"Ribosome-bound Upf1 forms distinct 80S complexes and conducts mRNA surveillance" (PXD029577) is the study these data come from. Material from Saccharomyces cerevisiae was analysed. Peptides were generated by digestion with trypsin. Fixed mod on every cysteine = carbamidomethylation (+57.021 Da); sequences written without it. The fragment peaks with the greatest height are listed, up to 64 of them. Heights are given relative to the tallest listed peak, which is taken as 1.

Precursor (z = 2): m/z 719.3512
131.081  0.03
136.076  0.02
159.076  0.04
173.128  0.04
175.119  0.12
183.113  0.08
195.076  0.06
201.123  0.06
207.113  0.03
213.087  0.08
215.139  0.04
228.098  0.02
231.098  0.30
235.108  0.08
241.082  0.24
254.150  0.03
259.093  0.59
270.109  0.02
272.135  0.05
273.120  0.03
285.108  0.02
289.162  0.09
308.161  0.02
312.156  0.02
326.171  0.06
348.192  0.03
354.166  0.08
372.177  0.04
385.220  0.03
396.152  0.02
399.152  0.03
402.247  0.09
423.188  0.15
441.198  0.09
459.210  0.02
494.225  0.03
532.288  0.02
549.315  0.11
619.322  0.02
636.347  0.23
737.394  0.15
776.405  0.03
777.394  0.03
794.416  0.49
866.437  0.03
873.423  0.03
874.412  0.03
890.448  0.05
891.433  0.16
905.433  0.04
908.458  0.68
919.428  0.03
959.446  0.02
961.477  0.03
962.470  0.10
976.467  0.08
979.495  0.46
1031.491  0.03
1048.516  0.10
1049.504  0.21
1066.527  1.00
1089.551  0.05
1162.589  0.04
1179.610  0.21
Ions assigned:
131.081 internal-SA-CO
159.076 internal-SA
173.128 internal-IS-CO
175.119 y1+
183.113 internal-IS-H2O
201.123 internal-IS
207.113 internal-SF-CO
231.098 a2+
235.108 internal-SF
241.082 b2-H2O+
259.093 b2+
272.135 y2-NH3+
273.120 internal-SAN
289.162 y2+
348.192 internal-SFL
354.166 b3-H2O+
372.177 b3+
385.220 y3-NH3+
402.247 y3+
441.198 b4-H2O+
459.210 b4+
532.288 y4-NH3+
549.315 y4+
619.322 y5-NH3+
636.347 y5+
737.394 y6+
776.405 y7-H2O+
777.394 y7-NH3+
794.416 y7+
890.448 y8-H2O+
891.433 y8-NH3+
908.458 y8+
961.477 y9-H2O+
962.470 y9-NH3+
979.495 y9+
1048.516 y10-H2O+
1049.504 y10-NH3+
1066.527 y10+
1162.589 y11-NH3+
1179.610 y11+
Ranking:
1. EEISANGTSFLNR [99%]
PTMs: none
Monoisotopic mass: 1436.6896 Da
Mass error: -1.2 ppm
Share of listed intensity explained: 87%
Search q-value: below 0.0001
Species: Saccharomyces cerevisiae